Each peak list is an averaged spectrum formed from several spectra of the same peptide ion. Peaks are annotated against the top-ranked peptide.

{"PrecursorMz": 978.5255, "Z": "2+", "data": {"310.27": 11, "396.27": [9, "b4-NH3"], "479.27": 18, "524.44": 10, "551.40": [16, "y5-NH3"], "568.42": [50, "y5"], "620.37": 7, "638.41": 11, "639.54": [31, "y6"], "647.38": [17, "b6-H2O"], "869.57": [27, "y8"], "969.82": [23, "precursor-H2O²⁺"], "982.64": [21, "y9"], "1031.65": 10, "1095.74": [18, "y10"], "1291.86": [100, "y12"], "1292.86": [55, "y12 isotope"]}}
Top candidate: VSPEDHPVLLTEAPLNPK
Posterior probability: 0.90
Elemental formula: C88H142N22O28
Calculated monoisotopic mass: 1955.0364 Da
Explained intensity: 85%
Backbone bonds with an ion: 6 of 17
Source protein: Actin-1 (ACT1, P02582)
Protein positions: 96-113
Organism: Zea mays
Residues whose order the peaks leave open: V1-H6, P7-V8, T11-E12, P14-K18

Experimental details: Species: Zea mays. Fragmentation | HCD. MS2 resolution: low (0.5 m/z tolerance).